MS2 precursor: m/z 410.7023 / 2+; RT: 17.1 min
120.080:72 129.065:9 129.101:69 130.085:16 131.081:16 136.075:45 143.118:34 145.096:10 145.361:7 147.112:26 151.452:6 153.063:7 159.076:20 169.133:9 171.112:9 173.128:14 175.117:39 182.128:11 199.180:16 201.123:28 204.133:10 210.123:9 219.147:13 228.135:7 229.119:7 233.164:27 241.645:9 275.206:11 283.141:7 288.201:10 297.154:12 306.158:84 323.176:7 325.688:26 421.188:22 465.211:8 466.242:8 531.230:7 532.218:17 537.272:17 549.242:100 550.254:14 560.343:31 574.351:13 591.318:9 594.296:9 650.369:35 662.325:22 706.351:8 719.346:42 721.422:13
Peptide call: TGIQDMR
Confidence: very strong, 99%
Close rivals: none
Modified residues: none
Molecular formula: C32H57N11O12S
Theoretical neutral mass: 819.3909 Da
Mass error: -1.0 ppm
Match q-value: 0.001
Matched peaks: y1+ 175.12; y2+ 306.16; y3+ 421.19; y4+ 549.24; y5+ 662.33; y6+ 719.35; b2+ 159.08; y4-H2O+ 531.23; y4-NH3+ 532.22; a2+ 131.08

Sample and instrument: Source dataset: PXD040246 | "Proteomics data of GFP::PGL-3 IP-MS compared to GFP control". Material from Caenorhabditis elegans was analysed. The sample: material: embryos; treatment: heat stress (26 °C); extract: GFP-Trap immunoprecipitation. Digest: trypsin. Acquisition: HCD on Orbitrap Exploris 480.